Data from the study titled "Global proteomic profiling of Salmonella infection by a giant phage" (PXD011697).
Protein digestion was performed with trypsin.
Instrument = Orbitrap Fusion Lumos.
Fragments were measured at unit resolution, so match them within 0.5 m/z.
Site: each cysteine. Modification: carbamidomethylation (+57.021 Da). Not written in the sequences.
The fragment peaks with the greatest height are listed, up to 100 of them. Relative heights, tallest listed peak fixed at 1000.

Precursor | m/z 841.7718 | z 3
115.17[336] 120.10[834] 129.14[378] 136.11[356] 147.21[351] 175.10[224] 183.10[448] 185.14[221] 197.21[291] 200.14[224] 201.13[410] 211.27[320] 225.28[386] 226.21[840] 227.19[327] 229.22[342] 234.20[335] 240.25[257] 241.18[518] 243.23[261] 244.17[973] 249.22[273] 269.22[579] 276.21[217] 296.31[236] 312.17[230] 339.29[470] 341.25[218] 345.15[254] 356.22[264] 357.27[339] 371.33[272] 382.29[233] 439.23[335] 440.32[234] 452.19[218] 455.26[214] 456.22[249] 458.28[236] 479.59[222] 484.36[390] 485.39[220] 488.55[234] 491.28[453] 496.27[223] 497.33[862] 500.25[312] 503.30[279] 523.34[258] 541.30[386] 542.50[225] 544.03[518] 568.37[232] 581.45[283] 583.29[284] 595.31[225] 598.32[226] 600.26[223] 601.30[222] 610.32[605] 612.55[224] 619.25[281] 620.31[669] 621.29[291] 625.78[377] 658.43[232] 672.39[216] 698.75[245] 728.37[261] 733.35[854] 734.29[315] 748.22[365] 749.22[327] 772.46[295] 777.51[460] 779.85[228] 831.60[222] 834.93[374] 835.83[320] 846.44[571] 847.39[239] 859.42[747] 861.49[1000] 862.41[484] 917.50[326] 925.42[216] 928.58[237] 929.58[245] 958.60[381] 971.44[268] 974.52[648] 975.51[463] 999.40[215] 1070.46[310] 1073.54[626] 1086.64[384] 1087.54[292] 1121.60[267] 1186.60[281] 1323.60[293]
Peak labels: 147.21 = y1 | 244.17 = y2 | 357.27 = y3 | 458.28 = y4 | 658.43 = y6 | 772.46 = y7 | 859.42 = y8 | 958.60 = y9 | 1073.54 = y10 | 1186.60 = y11 | 698.75 = y13++ | 269.22 = b2 | 382.29 = b3 | 497.33 = b4 | 610.32 = b5 | 999.40 = b9 | 1070.46 = b10 | 129.14 = y1-H2O | 241.18 = a2 | 971.44 = a9
Top hit: (+42.01)-LLLDICGGDAGPIIDVSNEATLPK [fairly high, 85%]
Mods: acetylation on the N-terminus
Elemental formula: C110H183N27O38S
Precursor error: -0.1 ppm
Backbone bonds with an ion: 17 of 23
Observed mass: 2522.294 Da
Order not shown by the fragments: L1-L2, C6-D9, P12-I13, E19-A20